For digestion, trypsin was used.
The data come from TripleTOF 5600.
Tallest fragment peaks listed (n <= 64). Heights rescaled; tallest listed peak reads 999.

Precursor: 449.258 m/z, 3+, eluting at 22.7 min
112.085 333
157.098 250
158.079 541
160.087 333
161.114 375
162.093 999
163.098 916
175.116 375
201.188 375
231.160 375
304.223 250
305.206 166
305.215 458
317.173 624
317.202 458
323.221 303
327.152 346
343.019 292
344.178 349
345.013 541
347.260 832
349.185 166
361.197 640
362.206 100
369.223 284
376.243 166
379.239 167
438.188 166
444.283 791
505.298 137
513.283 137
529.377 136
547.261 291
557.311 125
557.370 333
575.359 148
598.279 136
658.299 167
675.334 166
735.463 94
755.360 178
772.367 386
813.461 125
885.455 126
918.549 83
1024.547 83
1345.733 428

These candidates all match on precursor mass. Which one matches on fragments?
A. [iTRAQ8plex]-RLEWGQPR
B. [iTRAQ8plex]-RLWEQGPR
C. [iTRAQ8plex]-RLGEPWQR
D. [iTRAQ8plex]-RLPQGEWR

Answer: D

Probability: 0.99
Fragment matches: immonium R-NH3 at 112.09, y1+ at 175.12, b1++ at 231.16, y2+ at 361.20, y4+ at 547.26, b2-NH3+ at 557.37, y5-NH3+ at 658.30, y6+ at 772.37, y7+ at 885.46